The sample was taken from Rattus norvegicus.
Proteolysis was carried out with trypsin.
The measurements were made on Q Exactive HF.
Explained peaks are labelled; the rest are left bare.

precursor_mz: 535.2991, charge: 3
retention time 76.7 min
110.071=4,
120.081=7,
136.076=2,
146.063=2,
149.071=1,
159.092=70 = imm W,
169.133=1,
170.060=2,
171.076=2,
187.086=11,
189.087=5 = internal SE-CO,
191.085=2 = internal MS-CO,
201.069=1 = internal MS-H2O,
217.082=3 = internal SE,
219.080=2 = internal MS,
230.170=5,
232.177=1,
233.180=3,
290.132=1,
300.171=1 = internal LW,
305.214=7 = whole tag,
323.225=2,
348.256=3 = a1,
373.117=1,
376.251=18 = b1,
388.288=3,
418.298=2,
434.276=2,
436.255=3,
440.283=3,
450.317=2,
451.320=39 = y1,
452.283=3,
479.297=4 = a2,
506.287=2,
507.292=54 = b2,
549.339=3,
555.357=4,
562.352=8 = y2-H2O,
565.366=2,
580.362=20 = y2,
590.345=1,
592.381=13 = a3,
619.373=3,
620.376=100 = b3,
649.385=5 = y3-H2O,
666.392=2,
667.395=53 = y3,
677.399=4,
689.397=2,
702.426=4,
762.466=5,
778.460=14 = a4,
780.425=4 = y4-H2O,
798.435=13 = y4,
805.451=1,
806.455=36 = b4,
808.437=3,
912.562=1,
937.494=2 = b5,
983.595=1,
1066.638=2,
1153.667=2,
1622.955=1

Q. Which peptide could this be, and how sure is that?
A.
1. [TMTpro]-AMLWMSEK[TMTpro] (secure, 99%)

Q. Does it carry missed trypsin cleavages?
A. No site was missed.

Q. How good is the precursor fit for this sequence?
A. From the calculated m/z, 535.2992, an error of -0.3 ppm follows.